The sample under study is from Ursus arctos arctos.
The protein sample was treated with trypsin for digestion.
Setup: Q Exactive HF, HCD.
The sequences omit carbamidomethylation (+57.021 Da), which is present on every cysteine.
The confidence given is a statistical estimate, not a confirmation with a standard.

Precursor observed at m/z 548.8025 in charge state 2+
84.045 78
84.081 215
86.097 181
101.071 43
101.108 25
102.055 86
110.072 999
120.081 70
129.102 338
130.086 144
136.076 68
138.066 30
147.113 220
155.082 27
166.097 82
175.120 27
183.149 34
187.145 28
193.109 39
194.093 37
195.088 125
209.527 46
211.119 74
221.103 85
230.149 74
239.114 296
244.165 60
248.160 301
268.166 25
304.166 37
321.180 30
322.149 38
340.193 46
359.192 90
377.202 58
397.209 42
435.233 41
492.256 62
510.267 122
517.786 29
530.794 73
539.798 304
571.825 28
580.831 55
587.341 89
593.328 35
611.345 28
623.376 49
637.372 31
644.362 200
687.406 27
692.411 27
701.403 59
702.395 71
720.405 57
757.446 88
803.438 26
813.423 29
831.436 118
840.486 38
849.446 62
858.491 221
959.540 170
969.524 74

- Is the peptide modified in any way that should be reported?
  No modifications to list.

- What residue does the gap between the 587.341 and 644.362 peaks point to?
  Gap of 57.021 observed, consistent with residue mass 57.021 for glycine (G).

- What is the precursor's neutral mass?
  1095.590 Da, found by subtracting 1.00728 from the m/z and multiplying the difference by 2.

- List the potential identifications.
  HTTLGPLETK
Match probability: 99%

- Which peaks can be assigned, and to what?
  H immonium = 110.072, y1-H2O = 129.102, parent-H2O^2+ = 539.798, y2 = 248.160, b2 = 239.114, y8 = 858.491, y1 = 147.113, K-NH3 immonium = 84.081, y6 = 644.362, L/I immonium = 86.097, y9 = 959.540, y1-NH3 = 130.086, b5 = 510.267, b8-H2O = 831.436, y3-H2O = 359.192, y5 = 587.341, y7 = 757.446, E immonium = 102.055, b2-H2O = 221.103, E-H2O immonium = 84.045, y2-H2O = 230.149, a2 = 211.119, b7-H2O = 702.395, b5-H2O = 492.256, b8 = 849.446, y3 = 377.202, b7 = 720.405, internal-GPLE = 397.209, b4-H2O = 435.233, y8-H2O = 840.486, b3-H2O = 322.149, b6^2+ = 304.166, a7 = 692.411, internal-GP = 155.082, internal-LGP = 268.166, K immonium = 101.108

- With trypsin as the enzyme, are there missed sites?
  There are none.